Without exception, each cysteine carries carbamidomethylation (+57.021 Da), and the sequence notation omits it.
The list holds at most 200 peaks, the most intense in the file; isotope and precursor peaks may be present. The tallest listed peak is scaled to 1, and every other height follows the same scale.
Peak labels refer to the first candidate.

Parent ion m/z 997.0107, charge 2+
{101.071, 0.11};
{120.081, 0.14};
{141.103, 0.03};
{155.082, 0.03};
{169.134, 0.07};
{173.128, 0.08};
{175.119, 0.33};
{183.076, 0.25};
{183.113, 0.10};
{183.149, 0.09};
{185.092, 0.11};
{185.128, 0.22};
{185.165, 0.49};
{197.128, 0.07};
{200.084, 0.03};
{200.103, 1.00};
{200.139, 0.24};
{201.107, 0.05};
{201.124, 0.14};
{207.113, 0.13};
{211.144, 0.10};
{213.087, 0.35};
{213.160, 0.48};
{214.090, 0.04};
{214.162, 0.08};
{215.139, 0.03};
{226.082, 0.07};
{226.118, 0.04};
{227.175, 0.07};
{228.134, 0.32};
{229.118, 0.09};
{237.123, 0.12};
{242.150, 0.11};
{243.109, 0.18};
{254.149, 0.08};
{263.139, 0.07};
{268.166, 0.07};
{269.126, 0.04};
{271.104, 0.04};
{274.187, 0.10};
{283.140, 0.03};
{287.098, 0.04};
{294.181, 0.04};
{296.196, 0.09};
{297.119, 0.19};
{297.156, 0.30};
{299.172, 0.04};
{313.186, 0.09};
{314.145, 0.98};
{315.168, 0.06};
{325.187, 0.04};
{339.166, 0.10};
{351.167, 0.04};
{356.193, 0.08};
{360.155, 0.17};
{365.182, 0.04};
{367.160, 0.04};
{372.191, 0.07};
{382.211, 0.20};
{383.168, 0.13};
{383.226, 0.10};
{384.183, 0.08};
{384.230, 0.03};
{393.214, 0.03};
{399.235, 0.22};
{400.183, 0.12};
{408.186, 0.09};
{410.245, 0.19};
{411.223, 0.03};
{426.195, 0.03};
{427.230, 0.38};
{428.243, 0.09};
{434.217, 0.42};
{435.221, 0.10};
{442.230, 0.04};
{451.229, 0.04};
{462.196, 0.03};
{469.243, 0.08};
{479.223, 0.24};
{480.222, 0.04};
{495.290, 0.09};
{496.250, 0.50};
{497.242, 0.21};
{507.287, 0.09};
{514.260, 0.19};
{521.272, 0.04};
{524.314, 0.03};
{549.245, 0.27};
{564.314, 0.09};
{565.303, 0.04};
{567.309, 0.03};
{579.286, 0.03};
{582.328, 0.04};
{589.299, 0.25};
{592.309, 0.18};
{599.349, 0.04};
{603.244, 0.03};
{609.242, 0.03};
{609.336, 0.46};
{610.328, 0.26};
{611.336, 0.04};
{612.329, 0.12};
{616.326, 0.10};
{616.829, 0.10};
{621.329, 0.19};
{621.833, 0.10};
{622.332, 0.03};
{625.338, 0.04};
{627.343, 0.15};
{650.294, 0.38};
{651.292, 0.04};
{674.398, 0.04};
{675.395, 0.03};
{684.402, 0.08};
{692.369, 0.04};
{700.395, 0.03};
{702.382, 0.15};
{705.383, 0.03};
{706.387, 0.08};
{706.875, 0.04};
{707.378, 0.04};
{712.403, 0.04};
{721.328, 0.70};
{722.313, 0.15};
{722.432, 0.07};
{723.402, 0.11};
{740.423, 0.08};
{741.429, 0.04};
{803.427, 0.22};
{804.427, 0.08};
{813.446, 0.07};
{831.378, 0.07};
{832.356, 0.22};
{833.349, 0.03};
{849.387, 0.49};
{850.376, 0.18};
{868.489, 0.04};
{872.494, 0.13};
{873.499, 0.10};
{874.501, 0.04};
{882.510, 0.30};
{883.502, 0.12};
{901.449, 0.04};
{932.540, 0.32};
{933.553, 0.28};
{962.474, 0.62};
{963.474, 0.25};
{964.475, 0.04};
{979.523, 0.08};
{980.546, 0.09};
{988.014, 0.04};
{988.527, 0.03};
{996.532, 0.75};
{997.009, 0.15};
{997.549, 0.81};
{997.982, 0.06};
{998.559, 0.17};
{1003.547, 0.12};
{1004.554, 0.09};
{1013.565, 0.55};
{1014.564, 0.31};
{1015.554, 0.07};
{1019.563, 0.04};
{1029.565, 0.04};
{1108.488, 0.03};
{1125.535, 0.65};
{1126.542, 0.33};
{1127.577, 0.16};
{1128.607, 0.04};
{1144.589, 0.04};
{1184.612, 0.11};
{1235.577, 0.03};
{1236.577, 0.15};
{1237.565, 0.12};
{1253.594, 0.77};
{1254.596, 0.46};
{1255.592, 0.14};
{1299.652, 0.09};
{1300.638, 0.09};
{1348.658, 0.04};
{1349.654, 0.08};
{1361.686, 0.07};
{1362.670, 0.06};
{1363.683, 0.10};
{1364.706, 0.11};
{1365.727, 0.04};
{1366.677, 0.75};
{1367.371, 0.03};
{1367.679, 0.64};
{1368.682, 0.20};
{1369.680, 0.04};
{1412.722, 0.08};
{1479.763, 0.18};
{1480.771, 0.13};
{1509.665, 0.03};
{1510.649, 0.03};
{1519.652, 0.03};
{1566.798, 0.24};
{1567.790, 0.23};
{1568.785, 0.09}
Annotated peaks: 175.119 [y1], 274.187 [y2], 434.217 [y3], 549.245 [y4], 650.294 [y5], 721.328 [y6], 849.387 [y7], 962.474 [y8], 1125.535 [y9], 1253.594 [y10], 1366.677 [y11], 1479.763 [y12], 1566.798 [y13], 200.103 [b2], 314.145 [b3], 427.230 [b4], 514.260 [b5], 627.343 [b6], 740.423 [b7], 868.489 [b8], 831.378 [y7-H2O], 832.356 [y7-NH3], 1235.577 [y10-H2O], 1236.577 [y10-NH3], 1348.658 [y11-H2O], 1349.654 [y11-NH3], 183.076 [b2-NH3], 297.119 [b3-NH3], 496.250 [b5-H2O], 609.336 [b6-H2O], 723.402 [b7-NH3], 399.235 [a4], 599.349 [a6], 988.014 [precursor-H2O^2+], 997.009 [precursor^2+], 173.128 [internal LS-CO], 183.113 [internal LS-H2O], 200.139 [internal NL-CO], 201.124 [internal LS], 227.175 [internal II], 228.134 [internal NL], 242.150 [internal IQ], 243.109 [internal QN], 297.156 [internal NLS-H2O], 313.186 [internal LQA], 315.168 [internal NLS], 356.193 [internal QNL], 101.071 [imm(Q)], 201.107 [b2 13C], 435.221 [y3 13C], 741.429 [b7 13C], 963.474 [y8 13C], 964.475 [y8 13C2], 1126.542 [y9 13C], 1254.596 [y10 13C], 1255.592 [y10 13C2], 1367.679 [y11 13C], 1368.682 [y11 13C2], 1369.680 [y11 13C3], 1480.771 [y12 13C], 1567.790 [y13 13C], 1568.785 [y13 13C2]
Suggested sequence: AQNLSIIQYLQATDCVR
Chance of being right: 99%
Theoretical neutral mass: 1992.0099 Da; Mass error: -1.5 ppm; Backbone bonds with an ion: 15 of 16; Protein: WD repeat- and FYVE domain-containing protein 4 (WDFY4, Q6ZS81); Residues: 250-266

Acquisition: The sample originates from Homo sapiens. Sample conditions: material: formalin-fixed paraffin-embedded tumor tissue; clinical group: diffuse large B-cell lymphoma; mixed: patient tumor and super-SILAC cell line standard; extract: tryptic peptides, strong anion exchange fractionation. Enzyme: trypsin. Fragmentation was done with HCD.